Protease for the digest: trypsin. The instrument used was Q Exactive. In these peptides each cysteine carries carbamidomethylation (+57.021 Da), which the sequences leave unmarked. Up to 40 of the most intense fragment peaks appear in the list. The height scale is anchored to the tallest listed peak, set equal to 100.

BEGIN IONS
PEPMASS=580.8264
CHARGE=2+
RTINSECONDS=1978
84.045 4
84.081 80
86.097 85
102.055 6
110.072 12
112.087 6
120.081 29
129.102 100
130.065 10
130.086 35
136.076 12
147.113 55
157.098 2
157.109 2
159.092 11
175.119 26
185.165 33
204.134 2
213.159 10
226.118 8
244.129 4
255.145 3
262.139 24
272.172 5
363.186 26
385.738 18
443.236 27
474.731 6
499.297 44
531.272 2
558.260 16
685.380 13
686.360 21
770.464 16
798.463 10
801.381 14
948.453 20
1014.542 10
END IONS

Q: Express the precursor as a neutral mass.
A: By the relation M = (m/z − 1.00728) × 2, M is 1159.638 Da.

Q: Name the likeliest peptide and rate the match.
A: RKVDWLTDK (prob. 99%)

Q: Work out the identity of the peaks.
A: imm. K-NH3 = 84.081, imm. L/I = 86.097, imm. R-NH3 = 112.087, y1-H2O = 129.102, y1-NH3 = 130.086, y1 = 147.113, imm. W = 159.092, y2-H2O = 244.129, y2 = 262.139, y3 = 363.186, b4 = 499.297, b5 = 685.380, a6 = 770.464, b6 = 798.463, b8 = 1014.542

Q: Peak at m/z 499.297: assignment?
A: m/z 499.297 represents b4, namely the first 4 residues (RKVD), charge 1+.

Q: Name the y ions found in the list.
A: y1, y2 and y3.

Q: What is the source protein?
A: Eukaryotic initiation factor 4A-1 (EIF4A1, P41376), residues 289 to 297; number of other genes with the same peptide: 7.

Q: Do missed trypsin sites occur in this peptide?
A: 2, located after R1 and K2.